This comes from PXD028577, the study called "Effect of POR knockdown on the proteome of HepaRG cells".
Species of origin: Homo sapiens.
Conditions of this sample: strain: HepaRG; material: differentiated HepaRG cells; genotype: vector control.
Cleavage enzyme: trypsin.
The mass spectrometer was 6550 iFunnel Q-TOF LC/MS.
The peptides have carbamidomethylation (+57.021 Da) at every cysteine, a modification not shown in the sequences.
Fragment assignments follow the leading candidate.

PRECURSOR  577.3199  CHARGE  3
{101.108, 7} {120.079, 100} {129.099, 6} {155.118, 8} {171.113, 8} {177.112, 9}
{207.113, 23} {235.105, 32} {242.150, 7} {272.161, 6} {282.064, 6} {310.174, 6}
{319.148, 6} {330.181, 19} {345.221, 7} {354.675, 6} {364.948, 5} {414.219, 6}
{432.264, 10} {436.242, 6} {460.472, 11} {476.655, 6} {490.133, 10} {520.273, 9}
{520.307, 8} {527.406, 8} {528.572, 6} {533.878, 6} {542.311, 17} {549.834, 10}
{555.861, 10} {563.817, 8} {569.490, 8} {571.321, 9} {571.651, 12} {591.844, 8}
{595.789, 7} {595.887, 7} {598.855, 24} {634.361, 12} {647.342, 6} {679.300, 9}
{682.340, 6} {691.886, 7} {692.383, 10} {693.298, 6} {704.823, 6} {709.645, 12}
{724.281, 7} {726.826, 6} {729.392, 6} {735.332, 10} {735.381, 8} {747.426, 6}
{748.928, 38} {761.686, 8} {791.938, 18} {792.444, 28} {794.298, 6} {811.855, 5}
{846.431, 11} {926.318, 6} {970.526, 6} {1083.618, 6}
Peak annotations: y4 at 520.273, y8 at 970.526, y9 at 1083.618, y9(2+) at 542.311, y10(2+) at 598.855, y12(2+) at 691.886, y14(2+) at 791.938, b2 at 235.105, b6 at 647.342, b3-18 at 330.181, a2 at 207.113, prec-18(3+) at 571.321, prec-17(3+) at 571.651, imm(K) at 101.108, imm(F) at 120.079, y12(2+) iso1 at 692.383, y14(2+) iso1 at 792.444
ID: FSLDALITHVLPFEK
Confidence: almost certain
Competing matches: nothing close
Modified residues: none | Elemental formula: C83H128N18O22 | Monoisotopic mass: 1728.9451 Da | Precursor error: -4.1 ppm | Bond coverage: 7 of 14 | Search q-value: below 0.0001 | Order not fixed by the main ion series: D4-A5, T8-L11, P12-K15